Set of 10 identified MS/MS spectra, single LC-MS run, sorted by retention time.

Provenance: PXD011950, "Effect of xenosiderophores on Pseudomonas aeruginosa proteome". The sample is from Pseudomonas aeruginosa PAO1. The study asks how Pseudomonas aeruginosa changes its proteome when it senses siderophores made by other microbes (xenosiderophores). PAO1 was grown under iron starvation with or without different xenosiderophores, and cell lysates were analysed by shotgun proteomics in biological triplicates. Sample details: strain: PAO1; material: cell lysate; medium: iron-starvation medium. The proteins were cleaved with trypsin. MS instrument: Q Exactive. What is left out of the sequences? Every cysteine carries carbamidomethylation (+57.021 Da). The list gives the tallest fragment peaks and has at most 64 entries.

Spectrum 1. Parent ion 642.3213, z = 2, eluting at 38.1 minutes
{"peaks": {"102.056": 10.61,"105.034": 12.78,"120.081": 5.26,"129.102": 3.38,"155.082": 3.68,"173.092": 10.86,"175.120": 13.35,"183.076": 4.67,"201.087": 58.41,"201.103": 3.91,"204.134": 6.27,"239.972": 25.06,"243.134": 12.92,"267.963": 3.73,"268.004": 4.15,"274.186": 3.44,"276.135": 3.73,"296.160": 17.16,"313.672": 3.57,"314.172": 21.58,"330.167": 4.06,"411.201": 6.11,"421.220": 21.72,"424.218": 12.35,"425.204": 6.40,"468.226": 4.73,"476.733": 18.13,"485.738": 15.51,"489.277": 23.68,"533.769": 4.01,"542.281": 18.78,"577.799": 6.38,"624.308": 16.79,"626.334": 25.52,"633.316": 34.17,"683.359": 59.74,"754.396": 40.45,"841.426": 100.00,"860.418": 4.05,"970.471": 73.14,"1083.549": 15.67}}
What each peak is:
102.056,a(1)
173.092,a(2)
175.120,y(1)
183.076,b(2)-H2O
201.087,b(2)
243.134,internal LE
274.186,y(2)
296.160,b(3)-H2O
314.172,b(3)
330.167,internal LES
421.220,y(8) 2+
425.204,b(4)-H2O
476.733,y(9)-H2O 2+
485.738,y(9) 2+
489.277,y(4)
533.769,y(10)-NH3 2+
542.281,y(10) 2+
577.799,y(11) 2+
626.334,y(5)
633.316,parent-H2O 2+
683.359,y(6)
754.396,y(7)
841.426,y(8)
970.471,y(9)
1083.549,y(10)
Interpretation: EALESAGHTNVR [0.99]
Mods: none
Precursor mass error: +1.1 ppm
Neutral mass: 1282.628 Da
Order taken from the database: T9-N10

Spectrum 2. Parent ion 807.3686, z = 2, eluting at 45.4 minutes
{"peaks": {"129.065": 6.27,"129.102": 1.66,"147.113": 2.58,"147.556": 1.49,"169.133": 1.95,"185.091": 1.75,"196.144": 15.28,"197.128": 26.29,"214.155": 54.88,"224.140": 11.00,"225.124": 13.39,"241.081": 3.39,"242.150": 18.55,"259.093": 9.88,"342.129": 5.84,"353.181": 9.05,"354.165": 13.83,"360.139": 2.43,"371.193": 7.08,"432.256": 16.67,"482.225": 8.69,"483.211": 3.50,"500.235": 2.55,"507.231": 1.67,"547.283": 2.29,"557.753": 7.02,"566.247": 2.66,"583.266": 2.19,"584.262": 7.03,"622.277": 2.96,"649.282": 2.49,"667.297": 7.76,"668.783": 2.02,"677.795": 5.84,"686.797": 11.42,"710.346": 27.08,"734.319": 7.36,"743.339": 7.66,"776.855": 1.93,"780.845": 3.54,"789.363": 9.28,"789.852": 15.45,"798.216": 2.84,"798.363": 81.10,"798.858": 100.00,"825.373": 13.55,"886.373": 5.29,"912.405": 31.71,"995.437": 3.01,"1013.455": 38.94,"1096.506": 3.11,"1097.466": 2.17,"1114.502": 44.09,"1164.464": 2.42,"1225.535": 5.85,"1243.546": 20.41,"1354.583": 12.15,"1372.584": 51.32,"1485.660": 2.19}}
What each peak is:
129.102,y(1)-H2O
147.113,y(1)
214.155,a(2)
224.140,b(2)-H2O
225.124,b(2)-NH3
241.081,internal EE-H2O
242.150,b(2)
259.093,internal EE
342.129,internal EET-H2O
353.181,b(3)-H2O
354.165,b(3)-NH3
360.139,internal EET
371.193,b(3)
432.256,y(3)
482.225,b(4)-H2O
483.211,b(4)-NH3
500.235,b(4)
507.231,y(8) 2+
547.283,y(4)
557.753,y(9) 2+
584.262,b(5)-NH3
622.277,y(10) 2+
677.795,y(11)-H2O 2+
686.797,y(11) 2+
710.346,y(5)
734.319,b(12) 2+
743.339,y(12) 2+
789.363,b(7)
798.363,parent-H2O 2+
798.858,parent-NH3 2+
825.373,y(6)
886.373,b(8)-H2O
912.405,y(7)
995.437,y(8)-H2O
1013.455,y(8)
1097.466,y(9)-NH3
1114.502,y(9)
1164.464,b(10)-H2O
1225.535,y(10)-H2O
1243.546,y(10)
1354.583,y(11)-H2O
1372.584,y(11)
1485.660,y(12)
Interpretation: QIEETTSDYDREK [0.99]
Mods: none
Precursor mass error: +0.6 ppm
Neutral mass: 1612.723 Da
Order taken from the database: R11-E12

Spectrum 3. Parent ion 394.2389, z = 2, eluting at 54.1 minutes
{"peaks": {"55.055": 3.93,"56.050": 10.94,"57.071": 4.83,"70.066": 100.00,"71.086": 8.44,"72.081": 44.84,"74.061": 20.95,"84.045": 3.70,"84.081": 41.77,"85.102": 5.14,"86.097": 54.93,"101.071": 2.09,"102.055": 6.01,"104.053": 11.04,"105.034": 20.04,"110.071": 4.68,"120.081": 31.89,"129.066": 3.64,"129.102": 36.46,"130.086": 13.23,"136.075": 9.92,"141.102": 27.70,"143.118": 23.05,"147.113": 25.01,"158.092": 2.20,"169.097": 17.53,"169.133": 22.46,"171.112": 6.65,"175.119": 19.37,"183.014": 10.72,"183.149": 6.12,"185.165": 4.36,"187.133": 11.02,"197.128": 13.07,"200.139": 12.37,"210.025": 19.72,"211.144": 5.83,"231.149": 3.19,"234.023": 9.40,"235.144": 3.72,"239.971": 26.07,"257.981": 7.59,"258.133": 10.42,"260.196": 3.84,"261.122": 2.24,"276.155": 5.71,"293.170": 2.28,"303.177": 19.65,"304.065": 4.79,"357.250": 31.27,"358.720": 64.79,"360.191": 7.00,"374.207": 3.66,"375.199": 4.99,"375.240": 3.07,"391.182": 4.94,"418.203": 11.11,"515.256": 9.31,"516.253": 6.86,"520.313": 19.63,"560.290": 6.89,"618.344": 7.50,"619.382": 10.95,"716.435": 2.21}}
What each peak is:
70.066,imm P
72.081,imm V
84.081,imm K-NH3
86.097,imm L/I
129.102,y(1)-H2O
130.086,y(1)-NH3
136.075,imm Y
141.102,a(2)
147.113,y(1)
169.097,b(2)
169.133,internal PV-CO
183.149,internal PL-CO
197.128,internal PV
211.144,internal PL
260.196,y(2)
261.122,internal YP
357.250,y(3)
358.720,y(6) 2+
360.191,internal PVY
374.207,internal YPL
520.313,y(4)
619.382,y(5)
716.435,y(6)
Interpretation: APVYPLK [0.99]
Mods: none
Precursor mass error: -0.9 ppm
Neutral mass: 786.463 Da
Order taken from the database: none

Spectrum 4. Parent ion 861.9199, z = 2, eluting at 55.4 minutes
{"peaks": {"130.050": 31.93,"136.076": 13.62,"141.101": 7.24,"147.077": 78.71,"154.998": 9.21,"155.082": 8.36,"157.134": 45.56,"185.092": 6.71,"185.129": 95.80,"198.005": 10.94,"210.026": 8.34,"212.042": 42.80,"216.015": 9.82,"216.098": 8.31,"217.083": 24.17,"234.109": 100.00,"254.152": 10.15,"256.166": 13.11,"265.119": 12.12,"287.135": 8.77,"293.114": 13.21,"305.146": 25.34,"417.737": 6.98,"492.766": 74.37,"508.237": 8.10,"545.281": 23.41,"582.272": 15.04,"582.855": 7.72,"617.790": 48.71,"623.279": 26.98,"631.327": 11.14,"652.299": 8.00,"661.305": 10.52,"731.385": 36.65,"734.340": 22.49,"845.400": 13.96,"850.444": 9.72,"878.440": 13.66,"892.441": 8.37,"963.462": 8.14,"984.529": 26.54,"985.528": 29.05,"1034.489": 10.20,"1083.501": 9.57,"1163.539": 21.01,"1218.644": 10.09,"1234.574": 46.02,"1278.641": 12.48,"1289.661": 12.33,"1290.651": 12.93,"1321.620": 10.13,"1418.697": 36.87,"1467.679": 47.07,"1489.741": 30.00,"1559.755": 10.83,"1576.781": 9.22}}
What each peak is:
130.050,y(1)-NH3
147.077,y(1)
157.134,a(2)
185.092,internal PS
185.129,b(2)
216.098,y(2)-H2O
217.083,y(2)-NH3
234.109,y(2)
256.166,b(3)
287.135,y(3)-H2O
305.146,y(3)
623.279,internal PSAETH
734.340,y(15) 2+
845.400,y(9)
850.444,a(9)
878.440,b(9)
1083.501,y(11)
1289.661,b(14)
1418.697,b(15)
1467.679,y(15)
1489.741,b(16)
1576.781,b(17)
Interpretation: ALAPSAETHPTAAAEASQ [0.90]
Mods: none
Precursor mass error: +1.9 ppm
Neutral mass: 1721.825 Da
Order taken from the database: A1-L2, P4-E7, T8-H9, P10-A14

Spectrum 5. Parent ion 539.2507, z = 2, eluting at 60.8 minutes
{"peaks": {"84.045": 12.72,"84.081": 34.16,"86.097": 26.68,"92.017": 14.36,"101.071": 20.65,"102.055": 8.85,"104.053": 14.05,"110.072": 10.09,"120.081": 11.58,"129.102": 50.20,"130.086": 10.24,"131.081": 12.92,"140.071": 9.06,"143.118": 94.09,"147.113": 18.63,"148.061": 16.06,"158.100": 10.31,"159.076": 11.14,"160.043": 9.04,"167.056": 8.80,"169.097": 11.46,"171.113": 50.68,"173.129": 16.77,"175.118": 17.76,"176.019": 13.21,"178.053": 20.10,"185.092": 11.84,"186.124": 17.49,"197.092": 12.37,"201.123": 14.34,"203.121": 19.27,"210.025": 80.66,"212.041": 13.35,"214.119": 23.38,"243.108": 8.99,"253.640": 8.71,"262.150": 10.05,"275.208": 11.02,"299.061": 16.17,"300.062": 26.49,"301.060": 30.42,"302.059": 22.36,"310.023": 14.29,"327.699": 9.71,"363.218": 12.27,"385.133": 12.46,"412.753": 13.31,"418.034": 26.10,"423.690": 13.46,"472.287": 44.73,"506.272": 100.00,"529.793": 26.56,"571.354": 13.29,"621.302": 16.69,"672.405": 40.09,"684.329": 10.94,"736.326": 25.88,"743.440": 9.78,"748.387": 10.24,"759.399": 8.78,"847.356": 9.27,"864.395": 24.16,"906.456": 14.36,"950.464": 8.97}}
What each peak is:
84.045,imm Q-NH3
101.071,imm Q
120.081,imm F
175.118,y(1)
186.124,a(2)
197.092,b(2)-NH3
214.119,b(2)
253.640,y(4) 2+
262.150,y(2)
423.690,y(7)-H2O 2+
506.272,y(4)
621.302,y(5)
736.326,y(6)
847.356,y(7)-NH3
Interpretation: VNQDDPFSR [0.99]
Mods: none
Precursor mass error: -1.7 ppm
Neutral mass: 1076.487 Da
Order taken from the database: V1-N2, P6-F7

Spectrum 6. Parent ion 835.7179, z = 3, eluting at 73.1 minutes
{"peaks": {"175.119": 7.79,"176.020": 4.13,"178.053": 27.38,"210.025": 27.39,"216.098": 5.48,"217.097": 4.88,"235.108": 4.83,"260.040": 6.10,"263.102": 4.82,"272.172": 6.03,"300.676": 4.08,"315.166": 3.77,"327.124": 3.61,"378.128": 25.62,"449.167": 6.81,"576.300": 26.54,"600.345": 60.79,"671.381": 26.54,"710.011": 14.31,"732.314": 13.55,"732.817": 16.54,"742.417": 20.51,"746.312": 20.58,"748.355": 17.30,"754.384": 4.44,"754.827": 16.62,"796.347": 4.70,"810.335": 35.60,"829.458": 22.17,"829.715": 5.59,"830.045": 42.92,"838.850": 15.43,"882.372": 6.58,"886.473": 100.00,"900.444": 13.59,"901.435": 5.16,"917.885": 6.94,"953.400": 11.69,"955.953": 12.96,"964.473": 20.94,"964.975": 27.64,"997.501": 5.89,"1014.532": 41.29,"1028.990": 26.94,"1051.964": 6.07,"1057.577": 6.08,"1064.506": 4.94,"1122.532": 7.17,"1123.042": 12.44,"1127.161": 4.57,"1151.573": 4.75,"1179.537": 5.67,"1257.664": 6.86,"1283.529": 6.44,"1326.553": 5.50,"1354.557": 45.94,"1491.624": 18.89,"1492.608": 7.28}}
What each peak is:
175.119,y(1)
216.098,internal GSA
235.108,a(2)
263.102,b(2)
300.676,y(5) 2+
378.128,b(3)
449.167,b(4)
576.300,y(11) 2+
600.345,y(5)
671.381,y(6)
710.011,y(19) 3+
742.417,y(7)
746.312,b(12) 2+
748.355,y(20) 3+
754.384,y(14) 2+
810.335,b(13) 2+
829.458,y(8)
829.715,parent-H2O 3+
830.045,parent-NH3 3+
838.850,b(14) 2+
882.372,b(15) 2+
886.473,y(9)
900.444,y(16) 2+
917.885,b(16) 2+
953.400,b(17) 2+
955.953,y(17)-NH3 2+
964.473,y(17) 2+
964.975,y(17) 2+ isotope
997.501,y(10)-NH3
1014.532,y(10)
1028.990,y(18) 2+
1064.506,y(19) 2+
1151.573,y(11)
1179.537,y(21) 2+
1283.529,b(10)
1326.553,a(11)
1354.557,b(11)
1491.624,b(12)
Interpretation: FDDAEQEYREAHQGSAAPVTQR [0.99]
Mods: none
Precursor mass error: +0.1 ppm
Neutral mass: 2504.132 Da
Order taken from the database: E7-Y8, R9-E10, P18-Q21

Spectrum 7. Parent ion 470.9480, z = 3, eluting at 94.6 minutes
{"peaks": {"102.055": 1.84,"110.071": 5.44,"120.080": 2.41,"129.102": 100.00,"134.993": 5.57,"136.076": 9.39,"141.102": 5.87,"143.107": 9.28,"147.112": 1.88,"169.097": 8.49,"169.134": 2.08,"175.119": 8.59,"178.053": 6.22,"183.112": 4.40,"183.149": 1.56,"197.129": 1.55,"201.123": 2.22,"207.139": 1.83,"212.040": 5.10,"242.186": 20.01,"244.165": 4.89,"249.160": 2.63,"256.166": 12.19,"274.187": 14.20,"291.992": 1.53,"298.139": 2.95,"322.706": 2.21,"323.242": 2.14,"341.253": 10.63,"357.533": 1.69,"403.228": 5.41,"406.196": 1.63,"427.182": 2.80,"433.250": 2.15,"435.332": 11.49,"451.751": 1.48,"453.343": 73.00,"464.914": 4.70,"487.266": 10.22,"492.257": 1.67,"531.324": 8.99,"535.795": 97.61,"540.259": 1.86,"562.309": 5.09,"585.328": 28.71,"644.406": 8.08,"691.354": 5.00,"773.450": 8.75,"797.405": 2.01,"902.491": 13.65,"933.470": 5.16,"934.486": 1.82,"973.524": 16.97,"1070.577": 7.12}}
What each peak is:
102.055,imm E
141.102,internal PA-CO
169.097,internal PA
169.134,internal VP-CO
175.119,y(1)
197.129,internal VP
242.186,b(2)
274.187,y(2)
298.139,internal PAE
322.706,y(5) 2+
323.242,b(3)-H2O
341.253,b(3)
357.533,y(9) 3+
403.228,y(3)
427.182,internal PAEE
433.250,y(11) 3+
451.751,y(7) 2+
487.266,y(8) 2+
531.324,y(4)
535.795,y(9) 2+
585.328,y(10) 2+
644.406,y(5)
773.450,y(6)
902.491,y(7)
973.524,y(8)
1070.577,y(9)
Interpretation: LKVPAEELKEVR [0.99]
Mods: none
Precursor mass error: -1.4 ppm
Neutral mass: 1409.822 Da
Order taken from the database: none

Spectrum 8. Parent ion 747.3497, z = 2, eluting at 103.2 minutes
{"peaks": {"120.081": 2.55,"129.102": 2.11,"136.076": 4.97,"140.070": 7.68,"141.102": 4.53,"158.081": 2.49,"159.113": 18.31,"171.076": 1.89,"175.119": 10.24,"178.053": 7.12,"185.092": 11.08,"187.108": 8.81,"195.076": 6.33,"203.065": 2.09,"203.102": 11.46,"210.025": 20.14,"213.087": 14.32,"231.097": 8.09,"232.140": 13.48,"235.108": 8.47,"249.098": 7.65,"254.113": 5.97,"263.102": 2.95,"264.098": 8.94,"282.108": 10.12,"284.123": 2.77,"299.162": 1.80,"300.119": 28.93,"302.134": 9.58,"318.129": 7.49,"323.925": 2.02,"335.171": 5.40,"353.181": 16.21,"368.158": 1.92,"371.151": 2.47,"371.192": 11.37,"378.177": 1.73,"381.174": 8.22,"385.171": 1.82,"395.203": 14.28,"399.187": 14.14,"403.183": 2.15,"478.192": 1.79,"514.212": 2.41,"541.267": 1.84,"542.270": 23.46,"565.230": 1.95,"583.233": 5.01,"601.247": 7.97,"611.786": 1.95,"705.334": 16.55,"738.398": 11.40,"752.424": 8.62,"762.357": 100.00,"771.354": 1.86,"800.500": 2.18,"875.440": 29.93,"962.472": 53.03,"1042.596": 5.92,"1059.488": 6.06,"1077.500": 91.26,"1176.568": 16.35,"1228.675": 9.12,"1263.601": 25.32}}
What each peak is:
120.081,imm F
136.076,imm Y
159.113,internal SV-CO
175.119,y(1)
187.108,internal SV
203.065,internal DS
203.102,a(2)
213.087,b(2)-H2O
231.097,b(2)
232.140,y(2)
284.123,internal SVD-H2O
300.119,b(3)-H2O
302.134,internal SVD
318.129,b(3)
368.158,internal GYF
378.177,y(3)-NH3
395.203,y(3)
399.187,b(4)-H2O
403.183,internal TSVD
514.212,b(5)-H2O
542.270,y(4)
601.247,b(6)-H2O
705.334,y(5)
762.357,y(6)
771.354,b(8)-H2O
875.440,y(7)
962.472,y(8)
1059.488,y(9)-H2O
1077.500,y(9)
1176.568,y(10)
1263.601,y(11)
Interpretation: ETSVDSLGYFYGR [0.99]
Mods: none
Precursor mass error: +1.0 ppm
Neutral mass: 1492.685 Da
Order taken from the database: E1-T2

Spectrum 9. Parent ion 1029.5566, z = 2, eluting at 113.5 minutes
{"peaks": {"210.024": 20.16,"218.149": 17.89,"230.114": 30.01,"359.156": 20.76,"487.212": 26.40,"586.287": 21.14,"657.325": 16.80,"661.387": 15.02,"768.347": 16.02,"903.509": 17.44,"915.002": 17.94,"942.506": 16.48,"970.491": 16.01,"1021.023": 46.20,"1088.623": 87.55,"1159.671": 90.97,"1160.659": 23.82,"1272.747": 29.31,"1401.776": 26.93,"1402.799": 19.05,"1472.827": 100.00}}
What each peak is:
218.149,y(2)
230.114,b(2)
359.156,b(3)
487.212,b(4)
586.287,b(5)
657.325,b(6)
661.387,y(7)
768.347,b(7)-H2O
903.509,y(9)
915.002,y(18) 2+
970.491,b(9)
1088.623,y(11)
1159.671,y(12)
1272.747,y(13)
1401.776,y(14)
1472.827,y(15)
Interpretation: TQEQVAELAGKLETASALAK [0.99]
Mods: none
Precursor mass error: -0.9 ppm
Neutral mass: 2057.099 Da
Order taken from the database: T1-Q2, G10-K11, L12-E13, T14-L18, A19-K20

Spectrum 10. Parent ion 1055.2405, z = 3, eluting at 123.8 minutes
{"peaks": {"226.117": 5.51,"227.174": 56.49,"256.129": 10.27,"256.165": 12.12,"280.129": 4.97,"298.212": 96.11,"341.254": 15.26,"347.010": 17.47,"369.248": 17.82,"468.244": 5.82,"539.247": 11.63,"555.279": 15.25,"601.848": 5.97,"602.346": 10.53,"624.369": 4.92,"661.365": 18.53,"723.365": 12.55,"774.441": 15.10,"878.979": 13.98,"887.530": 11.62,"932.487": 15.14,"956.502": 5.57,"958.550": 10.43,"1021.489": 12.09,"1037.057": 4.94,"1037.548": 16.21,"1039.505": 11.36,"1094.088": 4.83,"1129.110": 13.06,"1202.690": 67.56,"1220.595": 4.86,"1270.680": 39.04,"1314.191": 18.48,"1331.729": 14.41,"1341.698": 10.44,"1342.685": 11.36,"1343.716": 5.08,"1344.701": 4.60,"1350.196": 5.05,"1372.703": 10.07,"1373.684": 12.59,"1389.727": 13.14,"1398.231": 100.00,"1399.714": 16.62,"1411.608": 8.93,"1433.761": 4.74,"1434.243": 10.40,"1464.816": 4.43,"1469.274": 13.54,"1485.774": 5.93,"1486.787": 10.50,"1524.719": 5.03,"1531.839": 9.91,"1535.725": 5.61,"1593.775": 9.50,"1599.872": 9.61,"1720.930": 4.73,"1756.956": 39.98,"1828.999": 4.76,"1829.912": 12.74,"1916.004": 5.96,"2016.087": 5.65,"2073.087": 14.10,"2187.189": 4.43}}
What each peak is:
226.117,internal PQ
227.174,b(2)
256.129,internal PAS
256.165,internal LAA
298.212,b(3)
341.254,a(4)
369.248,b(4)
468.244,internal PADAL
539.247,internal PASPAD
555.279,internal PQSLE
601.848,y(11) 2+
624.369,b(7)
661.365,y(6)
774.441,y(7)
878.979,y(16) 2+
887.530,y(8)
958.550,y(9)
1037.057,y(20) 2+
1129.110,y(22) 2+
1202.690,y(11)
1270.680,y(25) 2+
1314.191,y(26) 2+
1331.729,y(12)
1389.727,b(16)-H2O
1398.231,y(28) 2+
1433.761,y(29) 2+
1469.274,y(30) 2+
1486.787,b(17)-H2O
1531.839,y(14)
1756.956,y(16)
2016.087,y(19)
2073.087,y(20)
Interpretation: LLAAPASPADALGTSAPQSLEPFALLSAAERK [0.99]
Mods: none
Precursor mass error: +2.3 ppm
Neutral mass: 3162.700 Da
Order taken from the database: P5-A6, P8-D10, A11-L12, T14-A16, P17-Q18, S19-L20, P22-F23, S27-K32